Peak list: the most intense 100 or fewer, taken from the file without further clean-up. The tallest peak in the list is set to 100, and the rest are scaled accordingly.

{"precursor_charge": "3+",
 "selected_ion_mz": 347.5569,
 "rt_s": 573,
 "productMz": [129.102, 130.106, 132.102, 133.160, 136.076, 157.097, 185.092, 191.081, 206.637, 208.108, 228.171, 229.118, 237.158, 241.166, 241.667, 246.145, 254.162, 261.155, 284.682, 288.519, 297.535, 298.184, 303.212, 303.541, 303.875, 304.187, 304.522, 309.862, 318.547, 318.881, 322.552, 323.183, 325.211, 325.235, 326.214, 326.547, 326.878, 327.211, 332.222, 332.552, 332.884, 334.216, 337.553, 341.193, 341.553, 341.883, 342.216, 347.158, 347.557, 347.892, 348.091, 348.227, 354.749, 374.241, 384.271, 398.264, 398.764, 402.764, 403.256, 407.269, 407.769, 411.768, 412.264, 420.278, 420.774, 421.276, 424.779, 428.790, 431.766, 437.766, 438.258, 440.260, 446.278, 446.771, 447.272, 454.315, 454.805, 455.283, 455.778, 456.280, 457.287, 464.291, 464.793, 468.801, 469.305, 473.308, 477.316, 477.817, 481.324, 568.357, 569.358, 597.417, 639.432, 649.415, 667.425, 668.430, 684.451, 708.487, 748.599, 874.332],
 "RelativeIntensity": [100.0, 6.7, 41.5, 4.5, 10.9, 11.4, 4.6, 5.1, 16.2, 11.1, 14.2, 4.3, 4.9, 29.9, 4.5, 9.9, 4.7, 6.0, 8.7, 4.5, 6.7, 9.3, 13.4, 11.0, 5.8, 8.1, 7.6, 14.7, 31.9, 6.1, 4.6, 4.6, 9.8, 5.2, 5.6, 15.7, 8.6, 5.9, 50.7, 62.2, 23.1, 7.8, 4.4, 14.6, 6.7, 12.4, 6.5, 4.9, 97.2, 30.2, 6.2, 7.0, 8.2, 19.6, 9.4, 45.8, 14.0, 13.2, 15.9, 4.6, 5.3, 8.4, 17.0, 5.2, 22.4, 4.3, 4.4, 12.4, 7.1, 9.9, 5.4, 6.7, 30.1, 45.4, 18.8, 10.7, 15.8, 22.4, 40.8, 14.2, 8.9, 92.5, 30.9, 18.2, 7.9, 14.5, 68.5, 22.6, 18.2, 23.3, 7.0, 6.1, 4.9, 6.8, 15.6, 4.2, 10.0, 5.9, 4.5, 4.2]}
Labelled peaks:
m/z 132.10: y1 +L
m/z 246.15: y2 +N
m/z 374.24: y3 +K
m/z 473.31: y4 +V
m/z 237.16: y4^2+
m/z 428.79: y7^2+ +RVK
m/z 477.32: y8^2+ +P
m/z 318.55: y8^3+
m/z 185.09: b2 +SP
m/z 341.19: b3 +R
m/z 440.26: b4 +V
m/z 568.36: b5 +K
m/z 284.68: b5^2+
m/z 667.43: b6 +V
m/z 334.22: b6^2+
m/z 398.26: b7^2+ +K
m/z 455.28: b8^2+ +N
m/z 229.12: y2-17
m/z 420.28: y7-17^2+
m/z 468.80: y8-17^2+
m/z 323.18: b3-18
m/z 649.42: b6-18
m/z 325.21: b6-18^2+
m/z 446.28: b8-18^2+
m/z 446.77: b8-17^2+
m/z 157.10: a2
m/z 412.26: a4
m/z 639.43: a6
m/z 341.55: precursor-18^3+
m/z 341.88: precursor-17^3+
m/z 347.56: precursor^3+
m/z 342.22: internal-VKN
m/z 384.27: internal-RVK
m/z 481.32: internal-PRVK
m/z 708.49: internal-PRVKVK
m/z 318.88: y8^3+ 13C
m/z 347.89: precursor^3+ 13C
m/z 348.23: precursor^3+ 13C2
m/z 398.76: b7^2+ 13C
m/z 447.27: b8-17^2+ 13C
m/z 469.31: y8-17^2+ 13C
m/z 477.82: y8^2+ 13C
m/z 569.36: b5 13C
m/z 668.43: b6 13C
Interpretation: SPRVKVKNL (0.99)
Precursor mass error: -1.3 ppm; Explained intensity: 48%; Bond coverage: 8 of 8; Order not shown by the fragments: none

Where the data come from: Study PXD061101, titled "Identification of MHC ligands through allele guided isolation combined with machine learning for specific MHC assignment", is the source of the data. Sample organism: Homo sapiens. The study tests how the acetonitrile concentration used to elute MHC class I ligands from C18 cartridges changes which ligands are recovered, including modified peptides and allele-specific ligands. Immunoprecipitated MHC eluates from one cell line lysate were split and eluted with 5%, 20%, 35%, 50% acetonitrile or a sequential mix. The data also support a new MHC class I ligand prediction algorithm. Sample details: strain: LP-1; material: cell line MHC class I immunopeptides; extract: 35% acetonitrile C18 elution. Undigested sample; no protease applied. Instrument: Q Exactive (fragmentation by HCD).